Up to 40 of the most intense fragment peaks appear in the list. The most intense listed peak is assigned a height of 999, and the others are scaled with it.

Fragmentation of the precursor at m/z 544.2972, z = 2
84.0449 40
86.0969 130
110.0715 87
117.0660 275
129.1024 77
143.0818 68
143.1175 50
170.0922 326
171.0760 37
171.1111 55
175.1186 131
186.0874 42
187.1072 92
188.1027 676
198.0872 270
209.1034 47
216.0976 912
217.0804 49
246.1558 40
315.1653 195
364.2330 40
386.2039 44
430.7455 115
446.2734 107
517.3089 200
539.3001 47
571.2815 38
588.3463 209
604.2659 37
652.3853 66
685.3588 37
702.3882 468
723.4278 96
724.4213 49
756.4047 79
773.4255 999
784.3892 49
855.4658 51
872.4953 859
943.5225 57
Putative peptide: (+57.02)-SAVANAASIAR
Match probability: 85%
PTMs: carbamidomethylation on the N-terminus
Calculated mass: 1086.5782 Da
Precursor error: +1.5 ppm
Intensity explained: 83%
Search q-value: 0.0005
Taxon: Amycolatopsis mediterranei
Neutral mass: 1086.580 Da
Peak labels:
84.0449 40 unknown
86.0969 130 imm(L/I)
110.0715 87 unknown
117.0660 275 a1
129.1024 77 unknown
143.0818 68 AA internal
143.1175 50 AV-CO internal
170.0922 326 unknown
171.0760 37 unknown
171.1111 55 AV internal
175.1186 131 y1
186.0874 42 AN internal
187.1072 92 unknown
188.1027 676 a2
198.0872 270 b2-H2O
209.1034 47 unknown
216.0976 912 b2
217.0804 49 unknown
246.1558 40 y2
315.1653 195 b3
364.2330 40 unknown
386.2039 44 b4
430.7455 115 unknown
446.2734 107 y4
517.3089 200 y5
539.3001 47 unknown
571.2815 38 b6
588.3463 209 y6
604.2659 37 unknown
652.3853 66 unknown
685.3588 37 y7-NH3
702.3882 468 y7
723.4278 96 unknown
724.4213 49 unknown
756.4047 79 y8-NH3
773.4255 999 y8
784.3892 49 unknown
855.4658 51 y9-NH3
872.4953 859 y9
943.5225 57 y10

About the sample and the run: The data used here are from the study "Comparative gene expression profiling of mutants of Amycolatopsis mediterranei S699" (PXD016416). The sample originates from Amycolatopsis mediterranei S699. Experimental condition: material: cells. Digestion enzyme: trypsin. Source instrument: Q Exactive.